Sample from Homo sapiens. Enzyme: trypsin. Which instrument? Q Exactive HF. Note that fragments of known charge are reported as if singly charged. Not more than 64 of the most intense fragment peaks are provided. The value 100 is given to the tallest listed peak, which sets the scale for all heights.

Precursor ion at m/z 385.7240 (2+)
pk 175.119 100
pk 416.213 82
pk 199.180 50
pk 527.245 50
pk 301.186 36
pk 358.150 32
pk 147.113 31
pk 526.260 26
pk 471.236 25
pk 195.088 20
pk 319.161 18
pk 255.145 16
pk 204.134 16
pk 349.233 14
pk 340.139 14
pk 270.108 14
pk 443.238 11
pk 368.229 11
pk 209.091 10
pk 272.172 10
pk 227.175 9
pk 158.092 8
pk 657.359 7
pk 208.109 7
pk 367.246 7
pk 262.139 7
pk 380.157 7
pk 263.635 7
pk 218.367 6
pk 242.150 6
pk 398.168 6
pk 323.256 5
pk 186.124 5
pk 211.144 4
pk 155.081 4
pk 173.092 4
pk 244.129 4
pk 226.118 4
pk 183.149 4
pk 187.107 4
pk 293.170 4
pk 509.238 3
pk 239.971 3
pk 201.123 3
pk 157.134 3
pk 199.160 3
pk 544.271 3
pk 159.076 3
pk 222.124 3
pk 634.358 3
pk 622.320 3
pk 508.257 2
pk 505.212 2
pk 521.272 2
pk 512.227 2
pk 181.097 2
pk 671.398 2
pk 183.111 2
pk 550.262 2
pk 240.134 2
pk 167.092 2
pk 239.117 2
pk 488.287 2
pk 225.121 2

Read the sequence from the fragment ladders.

The precursor's neutral mass is 769.433 Da, given m/z 385.7240 and charge 2+.

The y series is read from the C-terminus and starts from water plus a proton (19.018):
y1 147.113: +128.095 = K
y2 262.139: +115.026 = D
y3 319.161: +57.022 = G
y4 416.213: +97.052 = P
y5 544.271: +128.058 = Q
y6 657.359: +113.088 = L/I
MH+ - last y ion: 113.08 = L/I

The peptide comes out as LLQPGDK, calculated mass 769.433 Da. The steps do not tell L from I, so the letters chosen there are not shown by the ladders.

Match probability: 99%
Labelled peaks: 147.113 -> y1; 199.180 -> a2; 227.175 -> b2; 244.129 -> y2-H2O; 262.139 -> y2; 263.635 -> y5-H2O++; 270.108 -> int(PGD); 319.161 -> y3; 398.168 -> int(QPGD); 416.213 -> y4; 526.260 -> y5-H2O; 527.245 -> y5-NH3; 544.271 -> y5; 657.359 -> y6